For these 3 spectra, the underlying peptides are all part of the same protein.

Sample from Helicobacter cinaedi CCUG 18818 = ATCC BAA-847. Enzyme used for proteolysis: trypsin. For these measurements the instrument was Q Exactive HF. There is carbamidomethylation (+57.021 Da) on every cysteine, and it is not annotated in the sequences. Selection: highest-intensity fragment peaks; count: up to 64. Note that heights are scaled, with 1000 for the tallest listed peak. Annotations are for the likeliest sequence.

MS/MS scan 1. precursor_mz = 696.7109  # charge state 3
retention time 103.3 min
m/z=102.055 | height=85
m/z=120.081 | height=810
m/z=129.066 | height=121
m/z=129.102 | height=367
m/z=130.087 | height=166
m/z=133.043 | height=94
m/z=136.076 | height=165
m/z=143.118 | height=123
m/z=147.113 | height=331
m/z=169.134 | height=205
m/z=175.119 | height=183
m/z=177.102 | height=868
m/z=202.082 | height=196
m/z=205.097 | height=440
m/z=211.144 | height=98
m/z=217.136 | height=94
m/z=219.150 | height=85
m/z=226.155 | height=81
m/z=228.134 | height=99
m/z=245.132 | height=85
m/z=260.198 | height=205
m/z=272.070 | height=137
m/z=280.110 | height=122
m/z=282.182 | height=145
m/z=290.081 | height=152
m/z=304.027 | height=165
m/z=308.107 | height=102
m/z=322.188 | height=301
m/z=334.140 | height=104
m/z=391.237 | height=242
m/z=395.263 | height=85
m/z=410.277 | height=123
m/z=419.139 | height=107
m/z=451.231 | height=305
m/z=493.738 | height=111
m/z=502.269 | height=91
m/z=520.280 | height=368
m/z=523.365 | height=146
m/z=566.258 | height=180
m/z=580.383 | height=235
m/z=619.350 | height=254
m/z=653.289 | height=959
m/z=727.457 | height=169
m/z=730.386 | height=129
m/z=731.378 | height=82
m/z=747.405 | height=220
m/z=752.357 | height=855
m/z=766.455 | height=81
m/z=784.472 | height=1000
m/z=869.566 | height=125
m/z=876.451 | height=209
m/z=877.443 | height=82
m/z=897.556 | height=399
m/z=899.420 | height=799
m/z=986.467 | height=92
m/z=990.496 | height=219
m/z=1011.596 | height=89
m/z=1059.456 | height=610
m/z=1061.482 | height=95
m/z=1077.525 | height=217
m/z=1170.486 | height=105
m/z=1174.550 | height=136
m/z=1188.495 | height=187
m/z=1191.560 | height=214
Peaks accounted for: 102.055 immonium E | 120.081 immonium F | 129.102 y1-H2O+ | 130.087 y1-NH3+ | 147.113 y1+ | 177.102 GF-CO internal | 202.082 NS internal | 205.097 GF internal | 211.144 PL internal | 217.136 ML-CO internal | 226.155 b2+ | 228.134 IN internal | 245.132 ML internal | 260.198 y2+ | 282.182 b6-NH3++ | 391.237 y3+ | 395.263 PLAL internal | 410.277 b4+ | 502.269 y4-H2O+ | 520.280 y4+ | 523.365 b5+ | 580.383 b6+ | 619.350 y5+ | 727.457 b7+ | 730.386 y6-NH3+ | 747.405 y6+ | 766.455 b8-H2O+ | 784.472 b8+ | 869.566 a9+ | 876.451 y7+ | 897.556 b9+ | 990.496 y8+ | 1011.596 b10+ | 1077.525 y9+ | 1174.550 y10-NH3+ | 1191.560 y10+
Ranking:
#1 KPLALGFGINSNEQVEMLK, 0.99

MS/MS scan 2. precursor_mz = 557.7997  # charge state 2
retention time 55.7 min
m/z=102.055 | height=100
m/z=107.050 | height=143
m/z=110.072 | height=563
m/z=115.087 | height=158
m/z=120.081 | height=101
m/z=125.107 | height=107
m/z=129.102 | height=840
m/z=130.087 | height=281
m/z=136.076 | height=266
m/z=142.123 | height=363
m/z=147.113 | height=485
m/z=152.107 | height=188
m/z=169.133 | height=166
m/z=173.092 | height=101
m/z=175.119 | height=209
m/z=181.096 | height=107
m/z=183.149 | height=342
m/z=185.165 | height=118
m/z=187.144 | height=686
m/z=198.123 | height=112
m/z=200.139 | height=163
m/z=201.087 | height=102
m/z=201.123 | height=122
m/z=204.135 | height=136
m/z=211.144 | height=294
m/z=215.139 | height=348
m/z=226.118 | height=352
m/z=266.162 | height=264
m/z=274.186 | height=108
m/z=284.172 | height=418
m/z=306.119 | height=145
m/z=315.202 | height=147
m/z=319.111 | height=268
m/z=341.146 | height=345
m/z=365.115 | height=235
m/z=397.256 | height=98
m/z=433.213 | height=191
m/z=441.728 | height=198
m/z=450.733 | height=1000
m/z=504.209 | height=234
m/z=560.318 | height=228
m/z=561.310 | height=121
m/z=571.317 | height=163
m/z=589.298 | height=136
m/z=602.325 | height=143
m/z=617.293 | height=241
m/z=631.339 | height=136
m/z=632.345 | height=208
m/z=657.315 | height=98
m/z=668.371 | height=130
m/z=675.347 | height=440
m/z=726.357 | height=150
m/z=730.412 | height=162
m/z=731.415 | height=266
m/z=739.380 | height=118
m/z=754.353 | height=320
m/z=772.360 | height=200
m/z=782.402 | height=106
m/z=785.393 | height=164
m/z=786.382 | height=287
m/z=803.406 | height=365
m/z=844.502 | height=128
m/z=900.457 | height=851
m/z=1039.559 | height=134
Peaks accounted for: 110.072 immonium H | 129.102 y1-H2O+ | 130.087 y1-NH3+ | 136.076 immonium Y | 147.113 y1+ | 187.144 a2+ | 198.123 PQ-CO internal | 215.139 b2+ | 226.118 PQ internal | 266.162 y2-H2O+ | 284.172 y2+ | 341.146 PQD internal | 397.256 y3+ | 441.728 y7-H2O++ | 450.733 y7++ | 504.209 PQDY internal | 560.318 y4+ | 617.293 PQDYL internal | 675.347 y5+ | 754.353 PQDYLH internal | 785.393 y6-H2O+ | 786.382 y6-NH3+ | 803.406 y6+ | 900.457 y7+
Ranking:
#1 LTPQDYLHK, 0.99

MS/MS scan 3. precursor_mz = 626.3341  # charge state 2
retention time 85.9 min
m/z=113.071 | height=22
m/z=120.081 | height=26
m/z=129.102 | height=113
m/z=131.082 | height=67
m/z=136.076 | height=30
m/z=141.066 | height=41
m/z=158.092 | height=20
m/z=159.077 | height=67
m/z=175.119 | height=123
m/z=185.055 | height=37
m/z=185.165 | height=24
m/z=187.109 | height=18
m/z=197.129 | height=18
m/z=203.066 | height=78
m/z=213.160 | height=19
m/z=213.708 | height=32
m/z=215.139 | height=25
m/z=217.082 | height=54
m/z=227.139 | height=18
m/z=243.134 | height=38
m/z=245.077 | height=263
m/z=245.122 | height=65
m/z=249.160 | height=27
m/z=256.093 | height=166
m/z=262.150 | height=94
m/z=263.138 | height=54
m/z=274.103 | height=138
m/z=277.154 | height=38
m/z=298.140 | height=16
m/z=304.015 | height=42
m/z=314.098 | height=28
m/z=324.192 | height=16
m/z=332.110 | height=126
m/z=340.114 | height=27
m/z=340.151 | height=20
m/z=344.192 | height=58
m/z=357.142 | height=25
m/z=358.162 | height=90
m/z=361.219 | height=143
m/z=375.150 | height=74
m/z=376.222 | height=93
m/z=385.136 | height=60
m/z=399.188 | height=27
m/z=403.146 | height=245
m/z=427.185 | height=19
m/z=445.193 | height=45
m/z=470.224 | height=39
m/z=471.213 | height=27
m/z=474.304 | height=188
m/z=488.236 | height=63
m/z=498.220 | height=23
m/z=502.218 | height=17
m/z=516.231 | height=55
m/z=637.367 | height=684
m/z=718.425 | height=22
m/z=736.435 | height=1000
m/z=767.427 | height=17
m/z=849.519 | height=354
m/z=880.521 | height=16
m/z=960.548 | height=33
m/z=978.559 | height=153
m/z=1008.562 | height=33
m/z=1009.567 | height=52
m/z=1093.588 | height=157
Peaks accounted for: 131.082 a2+ | 136.076 immonium Y | 141.066 b2-H2O+ | 158.092 y1-NH3+ | 159.077 b2+ | 175.119 y1+ | 185.055 SD-H2O internal | 185.165 IV-CO internal | 187.109 VS internal | 203.066 SD internal | 213.160 IV internal | 215.139 EI-CO internal | 217.082 DE-CO internal | 243.134 EI internal | 245.077 DE internal | 245.122 y2-NH3+ | 249.160 YI-CO internal | 256.093 b3-H2O+ | 262.150 y2+ | 263.138 VY internal | 274.103 b3+ | 277.154 YI internal | 314.098 SDE-H2O internal | 332.110 SDE internal | 340.151 DEI-H2O internal | 344.192 y3-NH3+ | 358.162 DEI internal | 361.219 y3+ | 375.150 a4+ | 376.222 IVY internal | 385.136 b4-H2O+ | 403.146 b4+ | 445.193 SDEI internal | 474.304 y4+ | 488.236 a5+ | 498.220 b5-H2O+ | 516.231 b5+ | 637.367 y5+ | 718.425 y6-H2O+ | 736.435 y6+ | 849.519 y7+ | 960.548 y8-H2O+ | 978.559 y8+ | 1093.588 y9+
Ranking:
#1 ASDEIVYIVSR, 0.99

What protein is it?
Tryptophan synthase alpha chain (trpA, A0AAI8MMD3).

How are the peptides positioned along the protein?
ASDEIVYIVSR (166-176), KPLALGFGINSNEQVEMLK (203-221), LTPQDYLHK (246-254).

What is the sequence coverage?
They cover 39 of 265 residues (15%).